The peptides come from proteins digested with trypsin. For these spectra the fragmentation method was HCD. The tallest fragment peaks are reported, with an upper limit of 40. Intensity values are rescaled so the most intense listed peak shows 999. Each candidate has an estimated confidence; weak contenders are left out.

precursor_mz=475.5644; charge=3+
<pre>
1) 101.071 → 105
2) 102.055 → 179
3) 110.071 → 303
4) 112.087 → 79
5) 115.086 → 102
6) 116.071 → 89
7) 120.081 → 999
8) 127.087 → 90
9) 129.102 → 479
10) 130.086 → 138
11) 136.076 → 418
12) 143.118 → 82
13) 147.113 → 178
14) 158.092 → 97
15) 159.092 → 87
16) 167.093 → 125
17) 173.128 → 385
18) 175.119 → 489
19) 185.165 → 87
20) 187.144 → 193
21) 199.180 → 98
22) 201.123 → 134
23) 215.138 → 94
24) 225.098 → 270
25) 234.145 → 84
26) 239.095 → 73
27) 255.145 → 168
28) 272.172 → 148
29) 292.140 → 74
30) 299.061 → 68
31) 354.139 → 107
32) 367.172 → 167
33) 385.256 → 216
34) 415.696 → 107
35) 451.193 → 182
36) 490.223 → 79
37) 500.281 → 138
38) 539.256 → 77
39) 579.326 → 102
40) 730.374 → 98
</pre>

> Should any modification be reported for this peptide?
Modifications to report: none.

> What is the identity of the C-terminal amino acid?
That is arginine (R).

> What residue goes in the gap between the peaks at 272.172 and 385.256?
The gap amounts to 113.084; the matching residue is leucine or isoleucine (L/I) at residue mass 113.084.

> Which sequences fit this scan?
SHEPPFTEDLPR [99%]

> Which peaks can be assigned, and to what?
| m/z | ion |
|---|---|
| 175.12 | y1 |
| 272.17 | y2 |
| 385.26 | y3 |
| 500.28 | y4 |
| 730.37 | y6 |
| 225.10 | b2 |
| 354.14 | b3 |
| 451.19 | b4 |
| 158.09 | y1-NH3 |
| 255.15 | y2-NH3 |
| 102.06 | imm E |
| 110.07 | imm H |
| 112.09 | imm R-NH3 |
| 120.08 | imm F |

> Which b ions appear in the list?
b2, b3 and b4.

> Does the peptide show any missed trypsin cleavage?
Zero missed sites.

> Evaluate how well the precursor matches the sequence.
m/z calculated: 475.5650. Resulting error: -1.3 ppm.

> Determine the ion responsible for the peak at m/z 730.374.
m/z 730.374 is y6: the last 6 residues (TEDLPR), charge 1+.